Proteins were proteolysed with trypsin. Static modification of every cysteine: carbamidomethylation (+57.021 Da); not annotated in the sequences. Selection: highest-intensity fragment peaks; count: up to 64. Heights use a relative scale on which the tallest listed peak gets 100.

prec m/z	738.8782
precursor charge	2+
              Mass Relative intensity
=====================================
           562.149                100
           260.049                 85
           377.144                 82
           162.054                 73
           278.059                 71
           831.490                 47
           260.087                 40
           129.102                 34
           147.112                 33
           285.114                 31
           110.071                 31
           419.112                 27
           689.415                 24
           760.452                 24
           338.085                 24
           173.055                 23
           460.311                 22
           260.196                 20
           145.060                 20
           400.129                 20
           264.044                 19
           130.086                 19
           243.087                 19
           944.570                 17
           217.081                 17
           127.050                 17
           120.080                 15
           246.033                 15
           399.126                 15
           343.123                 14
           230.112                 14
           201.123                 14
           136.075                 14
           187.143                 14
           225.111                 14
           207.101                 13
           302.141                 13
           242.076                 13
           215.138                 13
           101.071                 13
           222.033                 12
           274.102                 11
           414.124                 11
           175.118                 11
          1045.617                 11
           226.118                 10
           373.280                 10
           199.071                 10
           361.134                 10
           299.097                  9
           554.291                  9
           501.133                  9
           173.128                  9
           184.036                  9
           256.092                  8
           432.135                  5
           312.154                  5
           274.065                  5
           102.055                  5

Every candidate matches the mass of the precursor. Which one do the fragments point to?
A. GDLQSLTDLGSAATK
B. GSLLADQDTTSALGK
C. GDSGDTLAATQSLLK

Answer C: GDSGDTLAATQSLLK. The b and y ion matches total 2 for A, 2 for B and 12 for C.

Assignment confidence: 99%
Ions assigned:
* 831.49 = y8
* 260.09 = b3
* 129.10 = y1-18
* 147.11 = y1
* 689.42 = y6
* 760.45 = y7
* 173.06 = b2
* 460.31 = y4
* 260.20 = y2
* 145.06 = a2
* 130.09 = y1-17
* 944.57 = y9
* 242.08 = b3-18
* 101.07 = immonium Q
* 274.10 = GDT internal
* 414.12 = b5-18
* 1045.62 = y10
* 373.28 = y3
* 361.13 = SGDT internal
* 299.10 = b4-18
* 256.09 = GDT-18 internal
* 432.14 = b5